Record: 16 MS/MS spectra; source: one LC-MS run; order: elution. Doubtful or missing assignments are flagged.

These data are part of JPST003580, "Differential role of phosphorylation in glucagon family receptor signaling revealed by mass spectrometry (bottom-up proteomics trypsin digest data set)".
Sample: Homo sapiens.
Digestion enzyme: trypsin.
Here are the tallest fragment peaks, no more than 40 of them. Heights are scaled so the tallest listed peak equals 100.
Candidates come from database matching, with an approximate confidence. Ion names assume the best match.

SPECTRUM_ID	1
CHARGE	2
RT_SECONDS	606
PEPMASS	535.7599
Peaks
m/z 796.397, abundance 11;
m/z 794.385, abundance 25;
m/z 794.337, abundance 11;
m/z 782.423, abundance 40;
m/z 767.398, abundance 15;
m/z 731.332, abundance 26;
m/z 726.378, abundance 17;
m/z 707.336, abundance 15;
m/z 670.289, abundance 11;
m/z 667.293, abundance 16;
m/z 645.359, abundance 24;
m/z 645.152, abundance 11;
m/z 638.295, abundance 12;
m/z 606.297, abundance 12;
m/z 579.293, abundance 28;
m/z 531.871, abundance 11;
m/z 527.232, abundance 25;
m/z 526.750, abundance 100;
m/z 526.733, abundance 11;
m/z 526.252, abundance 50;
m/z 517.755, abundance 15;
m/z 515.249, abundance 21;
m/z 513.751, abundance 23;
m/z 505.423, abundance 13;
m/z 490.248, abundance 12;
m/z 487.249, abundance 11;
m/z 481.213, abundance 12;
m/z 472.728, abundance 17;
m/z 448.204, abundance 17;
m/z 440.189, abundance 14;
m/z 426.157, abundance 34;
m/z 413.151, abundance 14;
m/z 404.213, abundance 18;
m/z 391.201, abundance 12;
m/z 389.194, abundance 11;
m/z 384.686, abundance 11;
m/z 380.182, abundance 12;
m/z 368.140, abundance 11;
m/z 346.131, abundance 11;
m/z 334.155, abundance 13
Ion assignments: no assignments
Rank 1: no reliable match
Precursor neutral mass: 1069.505 Da

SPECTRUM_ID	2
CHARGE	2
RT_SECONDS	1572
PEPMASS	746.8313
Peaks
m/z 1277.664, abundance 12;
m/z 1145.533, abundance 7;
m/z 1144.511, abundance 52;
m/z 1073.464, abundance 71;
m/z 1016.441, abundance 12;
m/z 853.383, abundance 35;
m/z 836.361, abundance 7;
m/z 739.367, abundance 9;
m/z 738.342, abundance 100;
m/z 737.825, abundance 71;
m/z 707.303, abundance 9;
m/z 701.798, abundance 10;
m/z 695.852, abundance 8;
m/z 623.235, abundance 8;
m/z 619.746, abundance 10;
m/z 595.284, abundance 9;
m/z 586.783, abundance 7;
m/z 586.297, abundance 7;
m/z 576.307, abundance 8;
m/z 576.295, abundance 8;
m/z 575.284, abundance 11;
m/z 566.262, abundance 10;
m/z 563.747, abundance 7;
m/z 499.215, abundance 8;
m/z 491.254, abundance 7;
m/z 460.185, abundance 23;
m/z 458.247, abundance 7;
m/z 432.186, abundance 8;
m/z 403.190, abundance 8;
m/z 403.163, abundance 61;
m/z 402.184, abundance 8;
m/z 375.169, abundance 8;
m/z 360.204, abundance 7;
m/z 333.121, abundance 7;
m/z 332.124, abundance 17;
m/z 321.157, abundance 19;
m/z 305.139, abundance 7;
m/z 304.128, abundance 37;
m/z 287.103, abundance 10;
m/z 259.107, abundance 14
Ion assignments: no assignments
Rank 1: no reliable match
Precursor neutral mass: 1491.648 Da

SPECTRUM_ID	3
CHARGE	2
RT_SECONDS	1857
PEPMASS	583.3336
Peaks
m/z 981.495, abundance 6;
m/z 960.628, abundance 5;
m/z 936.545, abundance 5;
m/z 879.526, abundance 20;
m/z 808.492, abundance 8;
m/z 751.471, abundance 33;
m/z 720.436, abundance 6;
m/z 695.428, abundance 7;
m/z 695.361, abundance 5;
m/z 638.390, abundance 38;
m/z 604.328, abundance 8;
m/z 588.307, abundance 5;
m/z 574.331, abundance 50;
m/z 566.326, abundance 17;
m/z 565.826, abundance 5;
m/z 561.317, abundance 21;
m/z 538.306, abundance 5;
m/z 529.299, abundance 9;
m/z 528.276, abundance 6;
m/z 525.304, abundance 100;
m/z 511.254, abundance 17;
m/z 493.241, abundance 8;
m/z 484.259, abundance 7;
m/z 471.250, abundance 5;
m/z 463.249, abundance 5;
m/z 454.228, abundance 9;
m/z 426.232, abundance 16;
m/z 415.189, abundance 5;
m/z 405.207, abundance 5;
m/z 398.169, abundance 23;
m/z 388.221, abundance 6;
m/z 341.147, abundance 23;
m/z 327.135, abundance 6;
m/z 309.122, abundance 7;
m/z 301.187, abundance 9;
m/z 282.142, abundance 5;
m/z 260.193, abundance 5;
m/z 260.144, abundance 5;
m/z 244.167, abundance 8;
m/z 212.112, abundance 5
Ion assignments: y2 244.167 | y5 525.304 | y6 638.390 | y7 751.471 | y9 879.526 | b4 415.189 | b5 528.276 | b3-NH3 327.135 | b4-NH3 398.169 | b5-NH3 511.254 | precursor-H2O++ 574.331
Rank 1: [+57.0215]-QTGAILPPSPK
Confidence: uncertain
Also possible: -
Precursor neutral mass: 1164.653 Da

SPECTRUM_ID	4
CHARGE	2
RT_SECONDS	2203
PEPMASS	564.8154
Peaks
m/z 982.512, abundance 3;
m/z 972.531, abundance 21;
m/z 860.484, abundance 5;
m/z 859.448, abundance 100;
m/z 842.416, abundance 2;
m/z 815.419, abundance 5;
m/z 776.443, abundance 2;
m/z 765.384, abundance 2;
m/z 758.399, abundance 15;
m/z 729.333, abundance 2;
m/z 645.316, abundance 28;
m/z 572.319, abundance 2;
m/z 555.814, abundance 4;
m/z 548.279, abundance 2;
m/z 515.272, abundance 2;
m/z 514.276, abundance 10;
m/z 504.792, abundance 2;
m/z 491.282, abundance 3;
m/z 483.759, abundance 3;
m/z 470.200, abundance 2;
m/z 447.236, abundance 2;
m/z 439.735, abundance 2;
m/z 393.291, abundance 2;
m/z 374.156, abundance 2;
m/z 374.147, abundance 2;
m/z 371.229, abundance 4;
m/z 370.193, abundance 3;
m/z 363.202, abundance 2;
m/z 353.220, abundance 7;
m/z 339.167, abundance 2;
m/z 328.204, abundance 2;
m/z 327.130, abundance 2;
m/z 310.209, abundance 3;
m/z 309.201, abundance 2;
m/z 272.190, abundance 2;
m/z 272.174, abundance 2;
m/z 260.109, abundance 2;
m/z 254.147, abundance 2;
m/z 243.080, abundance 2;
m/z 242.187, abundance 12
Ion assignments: y2 272.174 | y4 514.276 | y5 645.316 | y6 758.399 | y7 859.448 | y8 972.531 | b3 371.229 | y7-NH3 842.416 | b3-H2O 353.220 | a2 242.187 | precursor-H2O++ 555.814 | int. MQ 260.109 | int. MQN 374.147
Rank 1: [+57.0215]-VITIMQNPR
Confidence: favoured
Also possible: -
Precursor neutral mass: 1127.616 Da

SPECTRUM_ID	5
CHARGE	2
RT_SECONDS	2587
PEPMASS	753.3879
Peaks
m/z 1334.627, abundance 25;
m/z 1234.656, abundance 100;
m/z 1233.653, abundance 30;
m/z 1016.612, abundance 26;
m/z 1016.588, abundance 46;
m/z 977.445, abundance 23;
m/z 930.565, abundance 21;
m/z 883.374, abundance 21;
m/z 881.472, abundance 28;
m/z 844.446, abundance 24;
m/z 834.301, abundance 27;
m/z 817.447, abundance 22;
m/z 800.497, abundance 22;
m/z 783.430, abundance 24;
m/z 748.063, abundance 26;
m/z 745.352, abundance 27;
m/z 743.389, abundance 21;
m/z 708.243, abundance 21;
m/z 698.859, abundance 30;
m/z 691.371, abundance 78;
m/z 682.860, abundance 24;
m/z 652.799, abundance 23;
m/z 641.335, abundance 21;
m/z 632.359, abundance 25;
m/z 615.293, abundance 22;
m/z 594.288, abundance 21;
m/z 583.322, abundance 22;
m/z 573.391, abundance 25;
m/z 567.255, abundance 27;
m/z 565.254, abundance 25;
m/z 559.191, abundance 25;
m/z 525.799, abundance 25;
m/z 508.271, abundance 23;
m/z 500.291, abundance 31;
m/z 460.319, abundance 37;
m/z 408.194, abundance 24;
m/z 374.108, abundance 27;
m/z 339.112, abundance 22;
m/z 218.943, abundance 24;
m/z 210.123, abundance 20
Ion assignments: y4 460.319 | y5 573.391 | y9 1016.588 | y11 1233.653 | b7 834.301 | y9-NH3++ 500.291 | b5-H2O 559.191
Rank 1: [+57.0215]-SQGC[+57.0215]SEQVLTVLK
Confidence: uncertain
Also possible: -
Precursor neutral mass: 1504.761 Da

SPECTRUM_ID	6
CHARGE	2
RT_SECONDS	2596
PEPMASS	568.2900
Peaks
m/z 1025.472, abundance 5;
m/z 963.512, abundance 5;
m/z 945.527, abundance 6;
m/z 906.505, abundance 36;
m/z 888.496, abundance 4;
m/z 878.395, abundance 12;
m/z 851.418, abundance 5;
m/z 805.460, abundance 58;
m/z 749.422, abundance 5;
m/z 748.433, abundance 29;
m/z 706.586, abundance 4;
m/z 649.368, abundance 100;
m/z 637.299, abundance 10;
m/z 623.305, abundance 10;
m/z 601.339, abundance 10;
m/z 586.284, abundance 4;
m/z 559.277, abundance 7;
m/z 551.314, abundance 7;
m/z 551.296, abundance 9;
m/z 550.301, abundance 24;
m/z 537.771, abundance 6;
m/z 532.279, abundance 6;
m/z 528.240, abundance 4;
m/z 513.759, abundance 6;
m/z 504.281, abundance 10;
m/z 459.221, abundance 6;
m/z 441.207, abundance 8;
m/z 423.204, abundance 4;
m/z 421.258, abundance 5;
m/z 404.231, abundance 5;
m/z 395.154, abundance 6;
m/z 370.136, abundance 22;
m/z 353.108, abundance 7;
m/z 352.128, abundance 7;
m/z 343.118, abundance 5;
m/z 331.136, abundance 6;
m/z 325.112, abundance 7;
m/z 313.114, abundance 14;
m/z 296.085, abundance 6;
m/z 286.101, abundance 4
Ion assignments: y3 421.258 | y4 550.301 | y5 649.368 | y6 748.433 | y7 805.460 | y8 906.505 | b6 586.284 | y3-NH3 404.231 | y8-H2O 888.496 | y9-H2O 945.527 | b3-H2O 313.114 | b4-H2O 370.136
Rank 1: [+57.0215]-DGTGVVEFVR
Confidence: favoured
Also possible: -
Precursor neutral mass: 1134.565 Da

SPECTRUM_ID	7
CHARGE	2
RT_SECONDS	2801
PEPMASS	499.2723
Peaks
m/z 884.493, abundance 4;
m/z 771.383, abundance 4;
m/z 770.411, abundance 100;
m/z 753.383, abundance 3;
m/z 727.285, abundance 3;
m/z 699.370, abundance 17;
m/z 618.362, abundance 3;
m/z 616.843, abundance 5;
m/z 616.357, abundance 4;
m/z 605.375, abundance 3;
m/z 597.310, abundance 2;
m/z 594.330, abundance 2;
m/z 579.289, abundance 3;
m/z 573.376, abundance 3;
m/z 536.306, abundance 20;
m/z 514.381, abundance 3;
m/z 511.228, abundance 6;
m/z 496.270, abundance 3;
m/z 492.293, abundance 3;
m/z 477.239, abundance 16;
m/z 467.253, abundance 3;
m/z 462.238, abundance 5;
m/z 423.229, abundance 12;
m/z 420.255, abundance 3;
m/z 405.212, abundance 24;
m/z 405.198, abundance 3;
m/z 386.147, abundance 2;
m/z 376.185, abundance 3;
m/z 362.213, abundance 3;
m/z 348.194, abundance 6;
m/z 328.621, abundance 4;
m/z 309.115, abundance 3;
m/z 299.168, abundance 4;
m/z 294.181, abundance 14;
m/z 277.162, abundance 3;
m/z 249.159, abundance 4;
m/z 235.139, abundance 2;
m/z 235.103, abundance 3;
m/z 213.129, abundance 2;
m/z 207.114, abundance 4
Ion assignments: y2 294.181 | y3 423.229 | y4 536.306 | y5 699.370 | y6 770.411 | b3 299.168 | b4 462.238 | y3-H2O 405.212 | y6-NH3 753.383 | int. IAY 348.194
Rank 1: [+57.0215]-GIAYIEFK
Confidence: favoured
Also possible: -
Precursor neutral mass: 996.530 Da

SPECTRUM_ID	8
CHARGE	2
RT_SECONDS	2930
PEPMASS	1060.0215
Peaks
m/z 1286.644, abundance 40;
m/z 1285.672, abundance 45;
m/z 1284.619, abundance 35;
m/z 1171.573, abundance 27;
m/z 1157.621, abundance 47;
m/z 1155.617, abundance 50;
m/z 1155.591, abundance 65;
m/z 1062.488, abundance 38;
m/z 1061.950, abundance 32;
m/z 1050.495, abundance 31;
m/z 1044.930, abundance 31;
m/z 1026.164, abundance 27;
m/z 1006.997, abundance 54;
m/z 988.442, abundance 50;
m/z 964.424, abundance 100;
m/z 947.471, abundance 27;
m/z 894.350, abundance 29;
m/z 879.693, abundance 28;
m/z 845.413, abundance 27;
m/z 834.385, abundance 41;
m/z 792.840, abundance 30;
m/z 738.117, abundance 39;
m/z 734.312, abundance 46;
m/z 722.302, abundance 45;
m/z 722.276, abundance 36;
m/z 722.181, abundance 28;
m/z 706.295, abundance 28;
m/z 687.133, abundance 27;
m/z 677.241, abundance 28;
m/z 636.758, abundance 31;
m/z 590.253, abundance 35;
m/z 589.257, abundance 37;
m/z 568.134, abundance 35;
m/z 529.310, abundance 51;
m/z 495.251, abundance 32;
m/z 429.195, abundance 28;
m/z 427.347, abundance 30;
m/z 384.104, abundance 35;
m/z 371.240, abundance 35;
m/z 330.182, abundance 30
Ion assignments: y3 371.240 | y10 1155.591 | y11 1284.619 | b6 722.302 | b8 964.424 | b5-H2O 589.257 | int. ADLE 429.195
Rank 1: [+57.0215]-YIDSADLEPITSQEEPVR
Confidence: outside chance
Also possible: -
Precursor neutral mass: 2118.028 Da

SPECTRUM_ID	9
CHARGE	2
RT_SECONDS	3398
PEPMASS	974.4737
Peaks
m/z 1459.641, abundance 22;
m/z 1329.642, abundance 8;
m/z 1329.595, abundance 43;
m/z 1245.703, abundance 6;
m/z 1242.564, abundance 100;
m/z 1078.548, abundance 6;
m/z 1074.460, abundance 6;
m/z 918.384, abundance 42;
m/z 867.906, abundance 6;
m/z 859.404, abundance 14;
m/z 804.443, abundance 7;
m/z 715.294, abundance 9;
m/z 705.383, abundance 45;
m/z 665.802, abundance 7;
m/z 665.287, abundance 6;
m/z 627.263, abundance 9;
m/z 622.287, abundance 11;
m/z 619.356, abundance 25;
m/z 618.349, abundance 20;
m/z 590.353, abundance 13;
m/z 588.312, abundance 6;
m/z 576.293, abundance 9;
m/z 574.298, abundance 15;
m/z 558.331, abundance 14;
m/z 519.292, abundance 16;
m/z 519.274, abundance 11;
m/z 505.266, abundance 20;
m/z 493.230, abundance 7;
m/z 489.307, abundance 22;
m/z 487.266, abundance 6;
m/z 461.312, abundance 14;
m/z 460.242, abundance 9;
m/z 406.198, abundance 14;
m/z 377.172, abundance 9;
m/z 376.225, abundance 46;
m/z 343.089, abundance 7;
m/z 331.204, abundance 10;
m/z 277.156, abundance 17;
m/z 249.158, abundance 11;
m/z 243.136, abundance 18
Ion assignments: no assignments
Rank 1: not identified
Precursor neutral mass: 1946.933 Da

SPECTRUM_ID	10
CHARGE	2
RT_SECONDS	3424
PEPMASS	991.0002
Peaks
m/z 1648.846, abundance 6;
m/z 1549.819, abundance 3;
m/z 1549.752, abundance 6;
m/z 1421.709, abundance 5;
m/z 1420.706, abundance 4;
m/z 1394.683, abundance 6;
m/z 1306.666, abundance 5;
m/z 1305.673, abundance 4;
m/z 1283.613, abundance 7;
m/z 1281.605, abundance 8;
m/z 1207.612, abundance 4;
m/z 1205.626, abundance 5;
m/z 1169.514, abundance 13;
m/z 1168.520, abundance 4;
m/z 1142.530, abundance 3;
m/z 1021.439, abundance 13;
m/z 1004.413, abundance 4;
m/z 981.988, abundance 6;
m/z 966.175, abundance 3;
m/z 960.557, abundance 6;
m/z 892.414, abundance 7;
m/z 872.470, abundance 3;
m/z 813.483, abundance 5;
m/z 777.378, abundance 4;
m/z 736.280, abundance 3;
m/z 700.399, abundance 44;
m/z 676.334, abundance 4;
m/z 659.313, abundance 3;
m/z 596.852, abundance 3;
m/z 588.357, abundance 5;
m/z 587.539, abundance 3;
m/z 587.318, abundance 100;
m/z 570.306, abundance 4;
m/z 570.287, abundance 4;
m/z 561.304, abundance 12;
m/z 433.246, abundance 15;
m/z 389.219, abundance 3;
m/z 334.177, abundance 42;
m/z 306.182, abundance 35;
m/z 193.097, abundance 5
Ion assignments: y4 389.219 | y6 587.318 | y7 700.399 | y8 813.483 | y9 960.557 | y12 1305.673 | y13 1420.706 | b2 334.177 | b3 433.246 | b4 561.304 | b5 676.334 | b6 777.378 | b7 892.414 | b8 1021.439 | b9 1168.520 | b10 1281.605 | b11 1394.683 | y6-NH3 570.287 | b5-NH3 659.313 | b8-NH3 1004.413 | a1 193.097 | a2 306.182 | precursor-H2O++ 981.988 | y12 iso1 1306.666 | y13 iso1 1421.709
Rank 1: [+57.0215]-YLVQDTDEFILPTGANK
Confidence: favoured
Also possible: -
Precursor neutral mass: 1979.986 Da

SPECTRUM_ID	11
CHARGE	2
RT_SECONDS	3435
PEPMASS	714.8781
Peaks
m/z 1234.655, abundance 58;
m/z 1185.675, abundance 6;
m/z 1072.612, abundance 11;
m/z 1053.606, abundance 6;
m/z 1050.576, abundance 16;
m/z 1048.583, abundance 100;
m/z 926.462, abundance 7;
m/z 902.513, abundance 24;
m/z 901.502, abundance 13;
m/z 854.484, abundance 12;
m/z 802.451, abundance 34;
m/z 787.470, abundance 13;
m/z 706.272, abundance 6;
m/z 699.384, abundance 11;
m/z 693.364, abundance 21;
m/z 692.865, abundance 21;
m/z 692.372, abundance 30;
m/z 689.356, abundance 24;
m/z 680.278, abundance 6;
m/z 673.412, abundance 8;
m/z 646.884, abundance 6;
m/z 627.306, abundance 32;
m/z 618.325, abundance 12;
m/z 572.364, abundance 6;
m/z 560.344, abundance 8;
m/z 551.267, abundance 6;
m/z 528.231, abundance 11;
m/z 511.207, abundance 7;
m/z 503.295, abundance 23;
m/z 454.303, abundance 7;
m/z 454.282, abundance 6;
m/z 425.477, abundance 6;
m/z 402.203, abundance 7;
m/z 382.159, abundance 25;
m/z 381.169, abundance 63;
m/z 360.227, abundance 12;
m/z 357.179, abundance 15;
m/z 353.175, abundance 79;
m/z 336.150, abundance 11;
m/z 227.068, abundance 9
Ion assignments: y4 503.295 | y5 618.325 | y6 689.356 | y7 802.451 | y8 901.502 | y9 1048.583 | y10 1234.655 | b2 381.169 | b3 528.231 | b4 627.306 | b7 926.462 | a2 353.175 | int. FVL 360.227
Rank 1: [+57.0215]-HWFVLADQSLR
Confidence: favoured
Also possible: H[+57.0215]WFVLADQSLR (outside chance)
The peaks do not settle the modification site.
Taxon: Homo sapiens; Precursor neutral mass: 1427.742 Da

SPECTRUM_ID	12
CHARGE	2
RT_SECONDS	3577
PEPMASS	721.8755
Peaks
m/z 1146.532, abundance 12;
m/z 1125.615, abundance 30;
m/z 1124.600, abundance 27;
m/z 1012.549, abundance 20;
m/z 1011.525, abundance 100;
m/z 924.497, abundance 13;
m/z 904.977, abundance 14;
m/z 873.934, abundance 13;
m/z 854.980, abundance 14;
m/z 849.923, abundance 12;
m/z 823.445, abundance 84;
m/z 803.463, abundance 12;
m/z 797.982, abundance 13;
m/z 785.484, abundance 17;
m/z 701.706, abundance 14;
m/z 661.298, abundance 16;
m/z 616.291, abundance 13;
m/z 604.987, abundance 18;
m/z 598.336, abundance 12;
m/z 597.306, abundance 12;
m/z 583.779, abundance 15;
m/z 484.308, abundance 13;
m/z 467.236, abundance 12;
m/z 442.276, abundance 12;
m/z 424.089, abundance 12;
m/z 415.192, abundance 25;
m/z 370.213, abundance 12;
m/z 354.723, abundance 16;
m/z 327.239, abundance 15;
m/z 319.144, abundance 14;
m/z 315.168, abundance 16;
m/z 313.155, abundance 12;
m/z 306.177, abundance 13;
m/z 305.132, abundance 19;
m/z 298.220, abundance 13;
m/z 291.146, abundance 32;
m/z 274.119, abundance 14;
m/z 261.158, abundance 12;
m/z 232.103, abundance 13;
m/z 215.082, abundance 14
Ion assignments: y4 598.336 | y6 823.445 | y7 924.497 | y8 1011.525 | y9 1124.600 | b2 319.144 | b3-NH3 415.192 | a2 291.146
Rank 1: [+57.0215]-NFLSTPQFLYR
Confidence: favoured
Also possible: -
Precursor neutral mass: 1441.736 Da

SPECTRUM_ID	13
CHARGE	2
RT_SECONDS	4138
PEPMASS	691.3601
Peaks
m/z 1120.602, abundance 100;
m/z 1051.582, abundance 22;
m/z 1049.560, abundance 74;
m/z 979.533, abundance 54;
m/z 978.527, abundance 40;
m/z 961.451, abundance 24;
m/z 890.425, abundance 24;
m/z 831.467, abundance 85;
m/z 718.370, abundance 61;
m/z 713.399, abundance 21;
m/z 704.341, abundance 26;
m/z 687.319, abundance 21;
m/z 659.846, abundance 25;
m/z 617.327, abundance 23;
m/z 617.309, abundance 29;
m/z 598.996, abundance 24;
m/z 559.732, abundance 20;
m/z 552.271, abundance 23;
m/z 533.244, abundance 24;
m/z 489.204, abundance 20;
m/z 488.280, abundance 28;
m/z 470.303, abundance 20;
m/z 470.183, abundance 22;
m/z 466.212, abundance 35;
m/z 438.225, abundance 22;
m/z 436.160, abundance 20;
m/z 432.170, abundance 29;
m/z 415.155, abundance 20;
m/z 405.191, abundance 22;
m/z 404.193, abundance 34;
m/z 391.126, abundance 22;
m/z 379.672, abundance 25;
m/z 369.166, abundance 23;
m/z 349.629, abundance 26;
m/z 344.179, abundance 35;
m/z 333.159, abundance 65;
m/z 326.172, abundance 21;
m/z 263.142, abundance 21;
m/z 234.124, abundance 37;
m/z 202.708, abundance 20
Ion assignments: y4 488.280 | y5 617.327 | y6 718.370 | y7 831.467 | y8 978.527 | y9 1049.560 | y10 1120.602 | b3 333.159 | b4 404.193 | b5-H2O 533.244 | a2 234.124 | int. LTE-H2O 326.172 | int. LTE 344.179
Rank 1: [+57.0215]-GFAAFLTELAER
Confidence: favoured
Also possible: -
Precursor neutral mass: 1380.706 Da

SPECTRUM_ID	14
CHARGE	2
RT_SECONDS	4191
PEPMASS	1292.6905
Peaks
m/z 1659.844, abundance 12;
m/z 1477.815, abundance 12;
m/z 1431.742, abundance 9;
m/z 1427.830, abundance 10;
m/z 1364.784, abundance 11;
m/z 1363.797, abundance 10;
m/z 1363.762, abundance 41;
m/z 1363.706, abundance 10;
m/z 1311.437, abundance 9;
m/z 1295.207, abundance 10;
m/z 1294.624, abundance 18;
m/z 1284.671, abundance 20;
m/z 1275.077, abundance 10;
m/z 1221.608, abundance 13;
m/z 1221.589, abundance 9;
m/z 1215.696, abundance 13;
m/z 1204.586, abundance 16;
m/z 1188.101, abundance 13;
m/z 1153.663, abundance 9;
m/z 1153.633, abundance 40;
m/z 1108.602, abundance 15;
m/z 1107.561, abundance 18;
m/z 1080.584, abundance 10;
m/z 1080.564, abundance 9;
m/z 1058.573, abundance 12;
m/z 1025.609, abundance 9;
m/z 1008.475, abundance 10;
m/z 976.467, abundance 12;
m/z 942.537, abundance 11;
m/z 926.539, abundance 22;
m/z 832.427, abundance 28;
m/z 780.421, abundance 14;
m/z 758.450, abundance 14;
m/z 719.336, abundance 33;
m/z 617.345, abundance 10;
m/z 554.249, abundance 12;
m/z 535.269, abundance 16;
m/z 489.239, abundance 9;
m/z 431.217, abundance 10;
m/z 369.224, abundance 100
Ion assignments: no assignments
Rank 1: no reliable match
Precursor neutral mass: 2583.366 Da

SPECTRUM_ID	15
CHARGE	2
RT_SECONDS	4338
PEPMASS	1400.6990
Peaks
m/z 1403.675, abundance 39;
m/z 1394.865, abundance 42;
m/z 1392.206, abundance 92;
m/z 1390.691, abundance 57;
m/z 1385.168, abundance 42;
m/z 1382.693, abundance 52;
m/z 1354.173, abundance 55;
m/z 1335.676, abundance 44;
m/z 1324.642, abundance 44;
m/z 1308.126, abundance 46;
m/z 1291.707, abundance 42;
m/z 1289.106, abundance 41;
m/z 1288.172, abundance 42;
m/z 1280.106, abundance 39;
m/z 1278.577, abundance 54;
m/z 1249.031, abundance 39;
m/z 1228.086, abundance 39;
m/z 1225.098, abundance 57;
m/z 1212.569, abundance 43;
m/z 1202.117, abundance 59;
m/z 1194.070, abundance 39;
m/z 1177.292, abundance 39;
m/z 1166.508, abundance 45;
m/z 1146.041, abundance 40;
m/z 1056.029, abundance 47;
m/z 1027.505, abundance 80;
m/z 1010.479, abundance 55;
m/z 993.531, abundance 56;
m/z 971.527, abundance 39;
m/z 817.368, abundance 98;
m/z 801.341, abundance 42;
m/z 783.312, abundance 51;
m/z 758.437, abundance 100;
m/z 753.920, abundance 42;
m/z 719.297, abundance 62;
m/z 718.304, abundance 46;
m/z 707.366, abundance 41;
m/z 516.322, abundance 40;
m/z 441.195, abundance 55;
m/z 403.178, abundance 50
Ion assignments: y4 516.322 | y6 758.437 | b7 718.304 | b8 817.368 | b10 1027.505 | b10-NH3 1010.479 | precursor-NH3++ 1392.206
Rank 1: [+57.0215]-GSLSSNDVPLPDYAQDLNVIEEVIR
Confidence: outside chance
Also possible: -
Precursor neutral mass: 2799.383 Da

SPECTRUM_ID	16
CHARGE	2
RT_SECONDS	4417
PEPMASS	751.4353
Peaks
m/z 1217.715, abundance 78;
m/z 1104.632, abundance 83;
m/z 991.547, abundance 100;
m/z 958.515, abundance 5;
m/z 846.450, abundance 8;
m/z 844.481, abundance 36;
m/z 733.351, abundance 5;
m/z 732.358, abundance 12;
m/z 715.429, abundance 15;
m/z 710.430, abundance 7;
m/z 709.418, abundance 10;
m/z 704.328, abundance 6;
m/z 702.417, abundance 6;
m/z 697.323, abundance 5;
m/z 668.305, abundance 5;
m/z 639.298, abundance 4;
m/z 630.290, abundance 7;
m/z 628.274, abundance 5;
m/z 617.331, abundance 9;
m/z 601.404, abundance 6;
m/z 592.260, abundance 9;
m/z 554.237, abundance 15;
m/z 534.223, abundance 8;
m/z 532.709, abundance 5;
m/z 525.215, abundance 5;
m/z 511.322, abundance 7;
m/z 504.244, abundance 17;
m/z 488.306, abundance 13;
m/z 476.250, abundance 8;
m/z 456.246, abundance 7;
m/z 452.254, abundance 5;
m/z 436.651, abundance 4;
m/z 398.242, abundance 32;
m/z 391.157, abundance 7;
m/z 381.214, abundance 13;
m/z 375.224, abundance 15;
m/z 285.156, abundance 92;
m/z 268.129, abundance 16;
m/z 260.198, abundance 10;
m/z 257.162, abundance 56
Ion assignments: y2 260.198 | y3 375.224 | y4 488.306 | y5 601.404 | y6 715.429 | y7 844.481 | y8 991.547 | y9 1104.632 | y10 1217.715 | b2 285.156 | b3 398.242 | b4 511.322 | b2-NH3 268.129 | b3-NH3 381.214 | a2 257.162 | int. NLID 456.246 | int. IFEN 504.244
Rank 1: [+57.0215]-NLLIFENLIDLK
Confidence: uncertain
Also possible: -
Precursor neutral mass: 1500.856 Da